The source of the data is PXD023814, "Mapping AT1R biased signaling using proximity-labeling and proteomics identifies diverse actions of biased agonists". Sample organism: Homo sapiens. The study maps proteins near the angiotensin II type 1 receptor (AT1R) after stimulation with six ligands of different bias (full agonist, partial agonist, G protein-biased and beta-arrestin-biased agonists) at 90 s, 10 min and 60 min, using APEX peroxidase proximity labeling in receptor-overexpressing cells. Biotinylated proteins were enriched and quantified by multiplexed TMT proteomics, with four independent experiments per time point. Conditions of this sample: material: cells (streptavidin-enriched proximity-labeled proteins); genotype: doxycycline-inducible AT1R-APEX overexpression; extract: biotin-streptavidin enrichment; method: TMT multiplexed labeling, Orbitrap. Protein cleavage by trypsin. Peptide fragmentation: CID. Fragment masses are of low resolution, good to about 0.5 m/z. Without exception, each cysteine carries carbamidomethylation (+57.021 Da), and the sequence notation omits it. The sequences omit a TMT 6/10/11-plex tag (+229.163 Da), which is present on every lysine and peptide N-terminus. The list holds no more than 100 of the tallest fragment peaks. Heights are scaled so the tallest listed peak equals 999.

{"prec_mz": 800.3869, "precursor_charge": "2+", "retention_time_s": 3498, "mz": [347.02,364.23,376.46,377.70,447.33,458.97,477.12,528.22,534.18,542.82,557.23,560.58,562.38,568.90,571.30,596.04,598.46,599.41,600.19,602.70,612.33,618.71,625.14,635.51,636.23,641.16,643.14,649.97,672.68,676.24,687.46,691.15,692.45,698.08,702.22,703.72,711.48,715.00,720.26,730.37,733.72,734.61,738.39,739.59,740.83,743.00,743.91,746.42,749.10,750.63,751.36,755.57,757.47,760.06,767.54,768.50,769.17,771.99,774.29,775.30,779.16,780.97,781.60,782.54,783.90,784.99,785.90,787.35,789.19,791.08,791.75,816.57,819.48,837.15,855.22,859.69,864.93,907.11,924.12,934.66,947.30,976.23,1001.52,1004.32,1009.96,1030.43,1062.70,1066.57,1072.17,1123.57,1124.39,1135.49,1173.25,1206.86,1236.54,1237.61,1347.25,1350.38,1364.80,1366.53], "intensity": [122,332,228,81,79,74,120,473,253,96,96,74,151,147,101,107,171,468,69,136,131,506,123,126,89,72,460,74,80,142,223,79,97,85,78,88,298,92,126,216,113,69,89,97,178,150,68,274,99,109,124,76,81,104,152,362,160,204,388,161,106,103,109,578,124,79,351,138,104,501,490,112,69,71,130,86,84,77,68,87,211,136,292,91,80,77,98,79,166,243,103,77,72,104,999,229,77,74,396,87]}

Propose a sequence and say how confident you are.
GQIAFDDFIQGC, probability 0.99

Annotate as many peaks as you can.
364.23 -> y3, 477.12 -> y4, 1001.52 -> y8, 528.22 -> b3, 599.41 -> b4, 746.42 -> b5, 1123.57 -> b8, 1236.54 -> b9, 1364.80 -> b10, 571.30 -> a4, 791.08 -> p-18^2, 1124.39 -> b8 iso1, 1237.61 -> b9 iso1